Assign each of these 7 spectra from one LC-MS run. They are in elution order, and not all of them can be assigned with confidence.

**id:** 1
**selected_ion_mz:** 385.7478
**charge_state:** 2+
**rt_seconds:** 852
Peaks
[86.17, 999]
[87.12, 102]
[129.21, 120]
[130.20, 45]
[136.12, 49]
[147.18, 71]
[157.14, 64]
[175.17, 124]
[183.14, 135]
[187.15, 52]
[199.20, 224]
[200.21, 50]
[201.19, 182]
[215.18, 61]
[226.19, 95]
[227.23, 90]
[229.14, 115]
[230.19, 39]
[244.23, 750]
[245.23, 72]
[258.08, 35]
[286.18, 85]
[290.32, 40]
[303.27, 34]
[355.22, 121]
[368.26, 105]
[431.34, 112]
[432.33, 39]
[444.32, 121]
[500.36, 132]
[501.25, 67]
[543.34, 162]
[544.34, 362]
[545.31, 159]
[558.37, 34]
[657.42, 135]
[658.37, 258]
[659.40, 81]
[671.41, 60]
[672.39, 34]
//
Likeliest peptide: no reliable match

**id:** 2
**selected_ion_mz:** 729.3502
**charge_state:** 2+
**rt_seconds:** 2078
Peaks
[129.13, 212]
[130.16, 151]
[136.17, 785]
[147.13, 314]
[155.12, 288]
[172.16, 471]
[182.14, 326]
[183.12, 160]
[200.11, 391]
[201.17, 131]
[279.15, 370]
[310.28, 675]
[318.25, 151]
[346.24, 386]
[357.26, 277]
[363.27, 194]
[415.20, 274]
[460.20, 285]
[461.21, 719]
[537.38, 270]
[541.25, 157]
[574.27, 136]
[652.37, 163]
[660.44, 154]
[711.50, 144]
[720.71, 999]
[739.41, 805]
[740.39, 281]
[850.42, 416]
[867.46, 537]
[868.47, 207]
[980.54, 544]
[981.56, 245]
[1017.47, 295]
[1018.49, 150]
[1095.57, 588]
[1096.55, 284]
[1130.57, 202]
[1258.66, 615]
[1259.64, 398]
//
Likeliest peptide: QAYDLQSDNLYK
Confidence: low, 50%
Next best: QAYDLQSDNIYK [low, 50%]
These differ only by I and L, which have the same mass.
Peaks accounted for (first sequence): 129.13 = y1-H2O, 136.17 = immonium Y, 147.13 = y1, 172.16 = a2, 182.14 = b2-H2O, 200.11 = b2, 310.28 = y2, 346.24 = b3-NH3, 363.27 = b3, 460.20 = b4-H2O, 461.21 = b4-NH3, 537.38 = y4, 574.27 = b5-NH3, 652.37 = y5, 720.71 = precursor-H2O²⁺, 739.41 = y6, 740.39 = y6 isotope, 850.42 = y7-NH3, 867.46 = y7, 868.47 = y7 isotope, 980.54 = y8, 981.56 = y8 isotope, 1017.47 = b9-H2O, 1095.57 = y9, 1096.55 = y9 isotope, 1130.57 = b10-H2O, 1258.66 = y10, 1259.64 = y10 isotope

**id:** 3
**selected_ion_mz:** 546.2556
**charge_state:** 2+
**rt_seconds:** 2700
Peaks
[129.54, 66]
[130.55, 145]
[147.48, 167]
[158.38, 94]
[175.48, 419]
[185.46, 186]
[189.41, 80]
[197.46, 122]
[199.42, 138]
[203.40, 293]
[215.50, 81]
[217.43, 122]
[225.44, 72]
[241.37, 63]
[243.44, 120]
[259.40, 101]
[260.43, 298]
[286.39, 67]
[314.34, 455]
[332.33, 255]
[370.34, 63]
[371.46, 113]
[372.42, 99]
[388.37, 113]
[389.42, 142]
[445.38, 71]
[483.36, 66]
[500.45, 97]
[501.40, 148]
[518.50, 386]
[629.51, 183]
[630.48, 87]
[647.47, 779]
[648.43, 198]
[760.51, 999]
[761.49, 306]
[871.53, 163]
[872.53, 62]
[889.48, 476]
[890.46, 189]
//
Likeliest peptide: AMEIEEQNK
Confidence: high, 99%
Modified residues: none
Backbone bonds with an ion: 6 of 8
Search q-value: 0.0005
Peaks accounted for: 147.48 = y1, 175.48 = a2, 203.40 = b2, 243.44 = y2-H2O, 314.34 = b3-H2O, 332.33 = b3, 371.46 = y3-H2O, 389.42 = y3, 445.38 = b4, 500.45 = y4-H2O, 501.40 = y4-NH3, 518.50 = y4, 629.51 = y5-H2O, 630.48 = y5-H2O isotope, 647.47 = y5, 648.43 = y5 isotope, 760.51 = y6, 761.49 = y6 isotope, 871.53 = y7-H2O, 889.48 = y7, 890.46 = y7 isotope

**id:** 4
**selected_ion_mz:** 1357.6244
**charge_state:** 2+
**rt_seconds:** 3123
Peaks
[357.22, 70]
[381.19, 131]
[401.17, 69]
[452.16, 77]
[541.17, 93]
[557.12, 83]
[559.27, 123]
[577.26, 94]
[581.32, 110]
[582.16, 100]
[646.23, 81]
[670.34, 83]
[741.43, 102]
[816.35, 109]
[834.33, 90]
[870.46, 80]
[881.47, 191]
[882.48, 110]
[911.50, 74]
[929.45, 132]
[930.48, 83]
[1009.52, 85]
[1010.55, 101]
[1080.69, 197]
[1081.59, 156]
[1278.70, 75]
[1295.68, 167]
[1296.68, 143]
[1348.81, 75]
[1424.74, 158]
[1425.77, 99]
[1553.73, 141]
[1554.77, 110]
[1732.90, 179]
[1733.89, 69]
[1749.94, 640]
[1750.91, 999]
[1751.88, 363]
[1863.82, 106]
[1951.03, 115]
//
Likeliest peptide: ESDSSASTSLPVEESQAQGNESLFSK
Confidence: fairly high, 90%
Modified residues: none
Backbone bonds with an ion: 10 of 25
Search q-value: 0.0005
Peaks accounted for: 381.19 = y3, 401.17 = b4-H2O, 559.27 = b6-H2O, 577.26 = b6, 581.32 = y5, 646.23 = b7-H2O, 834.33 = b9-H2O, 881.47 = y8, 882.48 = y8 isotope, 1009.52 = y9, 1080.69 = y10, 1081.59 = y10 isotope, 1278.70 = y12-NH3, 1295.68 = y12, 1296.68 = y12 isotope, 1348.81 = precursor-H2O²⁺, 1424.74 = y13, 1425.77 = y13 isotope, 1553.73 = y14, 1554.77 = y14 isotope, 1732.90 = y16-NH3, 1733.89 = y16-NH3 isotope, 1749.94 = y16

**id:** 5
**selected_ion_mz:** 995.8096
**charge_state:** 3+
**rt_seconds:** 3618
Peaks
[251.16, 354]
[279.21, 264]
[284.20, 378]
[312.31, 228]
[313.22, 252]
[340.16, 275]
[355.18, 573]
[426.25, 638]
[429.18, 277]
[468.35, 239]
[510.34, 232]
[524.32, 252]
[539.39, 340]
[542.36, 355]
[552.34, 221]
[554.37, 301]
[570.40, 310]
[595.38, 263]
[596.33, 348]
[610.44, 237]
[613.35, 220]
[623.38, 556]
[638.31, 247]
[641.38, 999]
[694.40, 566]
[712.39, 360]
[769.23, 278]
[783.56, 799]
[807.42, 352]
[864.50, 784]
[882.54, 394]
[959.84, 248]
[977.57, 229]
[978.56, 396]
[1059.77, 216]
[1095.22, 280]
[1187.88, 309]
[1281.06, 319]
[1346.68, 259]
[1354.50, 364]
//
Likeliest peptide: MFFGEGQASLSFSHLHKDDEGLYTLR
Confidence: fairly high, 90%
Modified residues: none
Backbone bonds with an ion: 9 of 25
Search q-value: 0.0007
Peaks accounted for: 251.16 = a2, 279.21 = b2, 426.25 = b3, 552.34 = y4, 712.39 = b19³⁺, 959.84 = y16²⁺, 1059.77 = y18²⁺, 1095.22 = y19²⁺, 1187.88 = y21²⁺, 1281.06 = y23²⁺, 1346.68 = y11, 1354.50 = y24²⁺

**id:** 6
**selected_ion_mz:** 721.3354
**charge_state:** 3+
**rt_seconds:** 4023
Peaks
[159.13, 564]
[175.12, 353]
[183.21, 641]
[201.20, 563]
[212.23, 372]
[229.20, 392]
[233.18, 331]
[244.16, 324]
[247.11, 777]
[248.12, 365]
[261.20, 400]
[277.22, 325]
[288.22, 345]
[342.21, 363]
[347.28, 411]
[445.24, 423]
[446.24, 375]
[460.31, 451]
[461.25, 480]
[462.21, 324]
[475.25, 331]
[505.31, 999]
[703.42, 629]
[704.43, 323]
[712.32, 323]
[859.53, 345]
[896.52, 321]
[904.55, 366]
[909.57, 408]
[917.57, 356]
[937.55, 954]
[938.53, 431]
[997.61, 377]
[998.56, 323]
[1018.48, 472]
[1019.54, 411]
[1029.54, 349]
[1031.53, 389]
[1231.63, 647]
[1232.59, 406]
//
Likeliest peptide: unassigned

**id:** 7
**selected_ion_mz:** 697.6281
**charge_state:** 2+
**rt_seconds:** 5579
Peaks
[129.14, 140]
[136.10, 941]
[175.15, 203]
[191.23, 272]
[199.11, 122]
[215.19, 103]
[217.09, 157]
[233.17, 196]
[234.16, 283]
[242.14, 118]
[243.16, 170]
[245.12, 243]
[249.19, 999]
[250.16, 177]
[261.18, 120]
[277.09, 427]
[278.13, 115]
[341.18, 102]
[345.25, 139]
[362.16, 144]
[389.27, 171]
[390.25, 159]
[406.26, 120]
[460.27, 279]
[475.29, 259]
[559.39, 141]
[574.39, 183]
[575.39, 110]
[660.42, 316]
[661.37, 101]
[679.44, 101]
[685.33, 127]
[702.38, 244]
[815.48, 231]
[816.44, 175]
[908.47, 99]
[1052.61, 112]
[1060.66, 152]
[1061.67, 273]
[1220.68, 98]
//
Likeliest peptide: unidentified

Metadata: Species sampled: Homo sapiens. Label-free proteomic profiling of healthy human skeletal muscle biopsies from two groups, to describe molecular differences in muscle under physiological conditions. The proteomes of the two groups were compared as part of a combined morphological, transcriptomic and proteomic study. Conditions of this sample: material: skeletal muscle biopsy; clinical group: healthy (no neuromuscular disorder); extract: whole tissue protein lysate, tryptic digest. The proteins were cleaved with trypsin. Instrument = Orbitrap Fusion Lumos; fragmentation = HCD. Fragment m/z values are accurate only to about 0.5.